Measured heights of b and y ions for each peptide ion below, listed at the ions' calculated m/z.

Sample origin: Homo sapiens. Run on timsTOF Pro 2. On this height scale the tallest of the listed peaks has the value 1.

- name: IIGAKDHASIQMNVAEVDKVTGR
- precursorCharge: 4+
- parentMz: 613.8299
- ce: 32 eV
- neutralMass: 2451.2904
m/z (Th)	Int.	assignment
723.872	1.000	y13^2+
903.489	0.967	y8
675.378	0.867	y6
659.843	0.833	y12^2+
974.527	0.783	y9
447.246	0.767	b9^2+
333.188	0.717	y3
432.257	0.683	y4
487.767	0.650	y9^2+
927.978	0.600	y17^2+
893.484	0.500	b9
774.447	0.483	y7
859.449	0.467	y16^2+
560.352	0.450	y5
690.359	0.450	b13^2+
567.817	0.433	b11^2+
537.301	0.400	y10^2+
355.234	0.350	b4
775.411	0.350	b15^2+
1187.638	0.350	y11
780.414	0.183	y14^2+
1318.678	0.183	y12
1073.595	0.167	y10
$$$$

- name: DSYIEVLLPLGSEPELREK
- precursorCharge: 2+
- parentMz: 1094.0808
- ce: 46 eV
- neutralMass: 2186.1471
m/z (Th)	Int.	assignment
771.436	1.000	y6
1480.837	0.626	y13
1157.616	0.520	y10
1579.905	0.373	y14
479.214	0.360	b4
608.256	0.360	b5
1254.669	0.307	y11
1416.726	0.307	b13
366.130	0.267	b3
820.409	0.160	b7
545.341	0.133	y4
707.325	0.133	b6
1367.753	0.133	y12
$$$$

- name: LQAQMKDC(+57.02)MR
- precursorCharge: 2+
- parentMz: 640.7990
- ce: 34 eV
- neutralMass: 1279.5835
m/z (Th)	Int.	assignment
709.312	1.000	y5
466.190	0.795	y3
242.150	0.718	b2
968.411	0.705	y7
1167.507	0.628	y9
581.217	0.615	y4
1039.448	0.603	y8
313.187	0.423	b3
840.352	0.423	y6
815.408	0.282	b7
441.246	0.269	b4
$$$$